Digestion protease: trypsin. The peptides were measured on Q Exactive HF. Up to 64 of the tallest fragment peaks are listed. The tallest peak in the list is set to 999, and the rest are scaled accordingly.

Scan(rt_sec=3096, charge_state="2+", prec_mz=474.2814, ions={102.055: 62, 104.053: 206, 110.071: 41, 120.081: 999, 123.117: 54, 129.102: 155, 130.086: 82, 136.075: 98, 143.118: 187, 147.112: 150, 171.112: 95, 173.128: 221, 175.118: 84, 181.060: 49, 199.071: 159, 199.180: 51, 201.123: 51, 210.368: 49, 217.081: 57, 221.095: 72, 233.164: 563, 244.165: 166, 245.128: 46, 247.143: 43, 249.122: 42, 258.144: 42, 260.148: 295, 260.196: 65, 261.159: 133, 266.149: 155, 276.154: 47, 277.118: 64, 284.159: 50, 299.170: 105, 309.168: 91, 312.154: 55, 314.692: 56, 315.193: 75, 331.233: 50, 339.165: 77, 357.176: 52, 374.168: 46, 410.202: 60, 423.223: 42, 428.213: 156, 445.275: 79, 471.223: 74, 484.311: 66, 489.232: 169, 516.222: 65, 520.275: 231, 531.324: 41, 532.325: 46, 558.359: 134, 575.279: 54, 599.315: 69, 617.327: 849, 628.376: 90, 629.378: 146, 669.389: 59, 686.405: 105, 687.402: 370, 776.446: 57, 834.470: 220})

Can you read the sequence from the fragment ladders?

With a charge of 2+, the precursor at m/z 474.2814 amounts to 946.548 Da as a neutral molecule.

From the C-terminus, the y series, with water plus one proton (19.018) as its origin:
y1 147.112: +128.094 = K
y2 260.196: +113.084 = L/I
y3 331.233: +71.037 = A
y4 445.275: +114.042 = N
y5 558.359: +113.084 = L/I
y6 687.402: +129.043 = E
y7 834.470: +147.068 = F
Whole peptide (MH+) minus the last y ion: 113.09 = L/I

For the b series, read from the N-terminus and start from a proton (1.007):
b2 261.159: +260.152 = maybe F + L/I; order not shown
b? 617.327: +356.168 = an unassigned stretch
From the final b ion to the full peptide (MH+, water subtracted): 312.22 = a mass that would fit R + R

matched_peptide = LFEINAIK; calculated_mass = 946.549 Da. Note that the steps do not separate L from I.

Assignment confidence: 99%
Annotated peaks: 147.112 y1, 260.196 y2, 331.233 y3, 445.275 y4, 558.359 y5, 687.402 y6, 834.470 y7, 261.159 b2, 617.327 b5, 129.102 y1-H2O, 130.086 y1-NH3, 669.389 y6-H2O, 599.315 b5-H2O, 233.164 a2, 249.122 FE-CO internal, 277.118 FE internal, 299.170 INA internal, 339.165 EIN-H2O internal, 357.176 EIN internal, 428.213 EINA internal, 102.055 E immonium, 120.081 F immonium